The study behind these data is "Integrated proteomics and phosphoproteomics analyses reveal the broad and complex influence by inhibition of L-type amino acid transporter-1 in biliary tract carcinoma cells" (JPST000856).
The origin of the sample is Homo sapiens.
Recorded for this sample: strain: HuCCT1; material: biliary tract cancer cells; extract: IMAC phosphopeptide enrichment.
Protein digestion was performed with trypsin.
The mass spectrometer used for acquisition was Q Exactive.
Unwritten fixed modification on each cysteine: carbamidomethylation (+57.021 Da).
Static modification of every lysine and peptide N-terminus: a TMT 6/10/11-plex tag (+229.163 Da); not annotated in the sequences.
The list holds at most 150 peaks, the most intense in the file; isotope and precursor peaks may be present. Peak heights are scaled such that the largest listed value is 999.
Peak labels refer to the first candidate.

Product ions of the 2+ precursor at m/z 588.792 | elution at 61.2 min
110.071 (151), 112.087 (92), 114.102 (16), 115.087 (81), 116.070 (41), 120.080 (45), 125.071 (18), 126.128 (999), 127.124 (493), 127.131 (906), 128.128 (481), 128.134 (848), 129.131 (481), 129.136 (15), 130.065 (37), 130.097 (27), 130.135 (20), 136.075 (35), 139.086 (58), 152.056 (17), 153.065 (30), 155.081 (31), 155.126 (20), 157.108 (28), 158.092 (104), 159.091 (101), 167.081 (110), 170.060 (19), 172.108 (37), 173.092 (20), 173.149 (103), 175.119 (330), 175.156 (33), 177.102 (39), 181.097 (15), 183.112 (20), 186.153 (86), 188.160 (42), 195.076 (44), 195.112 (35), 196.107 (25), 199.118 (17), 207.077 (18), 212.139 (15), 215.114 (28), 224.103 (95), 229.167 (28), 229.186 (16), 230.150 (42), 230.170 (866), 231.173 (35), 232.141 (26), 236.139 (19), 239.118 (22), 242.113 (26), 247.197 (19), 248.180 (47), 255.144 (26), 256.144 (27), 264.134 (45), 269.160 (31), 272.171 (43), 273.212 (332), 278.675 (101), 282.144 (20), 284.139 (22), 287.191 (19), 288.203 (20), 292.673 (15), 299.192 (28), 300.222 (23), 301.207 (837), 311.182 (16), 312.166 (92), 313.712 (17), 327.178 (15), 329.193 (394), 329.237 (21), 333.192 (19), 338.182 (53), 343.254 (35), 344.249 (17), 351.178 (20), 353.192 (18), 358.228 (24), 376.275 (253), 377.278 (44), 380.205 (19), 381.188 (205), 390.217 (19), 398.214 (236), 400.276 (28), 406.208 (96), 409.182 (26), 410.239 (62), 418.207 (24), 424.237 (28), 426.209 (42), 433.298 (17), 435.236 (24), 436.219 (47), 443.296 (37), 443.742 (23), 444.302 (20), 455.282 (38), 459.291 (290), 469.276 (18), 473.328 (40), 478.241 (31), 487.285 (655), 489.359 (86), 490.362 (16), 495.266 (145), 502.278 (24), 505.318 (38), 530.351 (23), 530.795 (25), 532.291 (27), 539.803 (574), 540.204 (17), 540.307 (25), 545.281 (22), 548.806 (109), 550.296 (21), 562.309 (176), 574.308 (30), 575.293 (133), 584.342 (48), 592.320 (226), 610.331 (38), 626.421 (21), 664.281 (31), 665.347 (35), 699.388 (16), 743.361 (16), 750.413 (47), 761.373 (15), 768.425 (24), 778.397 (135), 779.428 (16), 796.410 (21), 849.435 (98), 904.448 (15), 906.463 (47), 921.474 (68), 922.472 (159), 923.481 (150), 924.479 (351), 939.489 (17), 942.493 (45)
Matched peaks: 175.12 [y1+ +R]; 232.14 [y2+ +G]; 329.19 [y3+ +P]; 301.21 [b1+ +A]; 487.29 [b2+ +W]; 584.34 [b3+ +P]; 157.11 [y1-H2O+]; 158.09 [y1-NH3+]; 215.11 [y2-NH3+]; 311.18 [y3-H2O+]; 312.17 [y3-NH3+]; 398.21 [y4-H3PO4+]; 495.27 [y5-H3PO4+]; 592.32 [y6-H3PO4+]; 778.40 [y7-H3PO4+]; 469.28 [b2-H2O+]; 750.41 [b5-H3PO4+]; 273.21 [a1+]; 459.29 [a2+]; 539.80 [prec-H3PO4++]; 155.08 [PG internal]; 195.11 [PP internal]; 256.14 [WP-CO internal]; 284.14 [WP internal]; 112.09 [imm(R-NH3)]; 159.09 [imm(W)]; 230.17 [intact tag]; 126.13 [tag reporter]; 127.12 [tag reporter]; 127.13 [tag reporter]; 128.13 [tag reporter]; 128.13 [tag reporter]; 129.13 [tag reporter]; 129.14 [tag reporter]; 130.14 [tag reporter]; 231.17 [intact tag 13C]; 540.31 [prec-H3PO4++ 13C]
Peptide: AWPPS(ph)PGR
Estimated confidence: 99%
Intensity explained: 66%
Cleavages seen: 6 of 7
From protein: Junctional cadherin 5-associated protein (JCAD, Q9P266)
Organism: Homo sapiens
Measured neutral mass: 1175.569 Da
Residues whose order the peaks leave open: P4-S5